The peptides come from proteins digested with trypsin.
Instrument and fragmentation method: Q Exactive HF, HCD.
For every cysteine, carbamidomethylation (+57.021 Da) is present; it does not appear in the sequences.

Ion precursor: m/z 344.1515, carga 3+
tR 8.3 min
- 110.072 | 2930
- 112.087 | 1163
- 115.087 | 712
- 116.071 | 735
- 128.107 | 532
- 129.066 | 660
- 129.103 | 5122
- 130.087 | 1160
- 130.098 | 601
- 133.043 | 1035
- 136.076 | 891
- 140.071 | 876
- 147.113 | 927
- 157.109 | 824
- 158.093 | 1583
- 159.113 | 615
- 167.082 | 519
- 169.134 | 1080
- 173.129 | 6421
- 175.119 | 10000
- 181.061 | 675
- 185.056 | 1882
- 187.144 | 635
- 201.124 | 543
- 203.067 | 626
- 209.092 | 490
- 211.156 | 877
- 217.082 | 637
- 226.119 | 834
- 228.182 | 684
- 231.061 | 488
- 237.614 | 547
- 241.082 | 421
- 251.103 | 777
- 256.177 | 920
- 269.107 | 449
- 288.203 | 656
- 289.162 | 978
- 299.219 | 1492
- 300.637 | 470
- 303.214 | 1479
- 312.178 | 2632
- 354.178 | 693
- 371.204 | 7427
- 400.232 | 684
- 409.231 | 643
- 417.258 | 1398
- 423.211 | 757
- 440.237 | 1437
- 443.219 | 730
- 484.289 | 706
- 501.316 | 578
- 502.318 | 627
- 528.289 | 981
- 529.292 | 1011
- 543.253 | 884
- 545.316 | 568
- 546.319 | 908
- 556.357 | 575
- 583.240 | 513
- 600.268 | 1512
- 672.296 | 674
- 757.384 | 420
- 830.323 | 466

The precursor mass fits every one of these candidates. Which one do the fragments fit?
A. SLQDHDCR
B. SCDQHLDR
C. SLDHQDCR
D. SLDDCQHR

D, sequence SLDDCQHR. Matched b and y ions: 3 for A, 1 for B, 3 for C and 7 for D.

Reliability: secure
Fragment annotation:
* 110.07 = Imm-H
* 112.09 = Imm-R-NH3
* 133.04 = Imm-C(cam)
* 157.11 = y1-H2O
* 158.09 = y1-NH3
* 173.13 = a2
* 175.12 = y1
* 201.12 = b2
* 300.64 = y4(2+)
* 312.18 = y2
* 423.21 = y3-NH3
* 440.24 = y3
* 583.24 = y4-NH3
* 600.27 = y4
* 830.32 = y6